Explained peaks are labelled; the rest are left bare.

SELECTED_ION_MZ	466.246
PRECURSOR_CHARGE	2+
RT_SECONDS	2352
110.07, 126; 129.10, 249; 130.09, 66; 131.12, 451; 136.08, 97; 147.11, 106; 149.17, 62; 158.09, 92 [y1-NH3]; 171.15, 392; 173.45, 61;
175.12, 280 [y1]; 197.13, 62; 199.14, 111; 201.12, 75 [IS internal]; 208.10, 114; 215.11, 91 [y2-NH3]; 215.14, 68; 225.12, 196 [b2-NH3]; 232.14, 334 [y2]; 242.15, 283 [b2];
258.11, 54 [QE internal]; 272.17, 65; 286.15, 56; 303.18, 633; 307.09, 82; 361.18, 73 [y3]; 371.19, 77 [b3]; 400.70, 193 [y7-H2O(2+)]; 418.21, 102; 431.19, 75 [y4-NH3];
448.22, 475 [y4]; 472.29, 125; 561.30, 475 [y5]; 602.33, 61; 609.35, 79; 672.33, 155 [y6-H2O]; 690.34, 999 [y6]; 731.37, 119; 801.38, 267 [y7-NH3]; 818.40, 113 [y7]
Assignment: LQEISEGR
Posterior probability: 99%
Mods: none | Molecular formula: C38H66N12O15 | Matched intensity: 57% | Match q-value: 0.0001 | Source protein: Protease HtpX homolog (htpX, Q8R664) | Order taken from the database: none

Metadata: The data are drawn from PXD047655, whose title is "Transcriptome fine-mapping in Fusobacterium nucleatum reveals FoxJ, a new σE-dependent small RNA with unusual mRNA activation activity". The specimen is from Fusobacterium nucleatum subsp. nucleatum ATCC 23726. Sample conditions: strain: ATCC 23726; material: cells; genome: NZ_CP028109.1. For digestion, trypsin was used. The mass spectrometer used was Orbitrap Fusion, with HCD as the fragmentation method.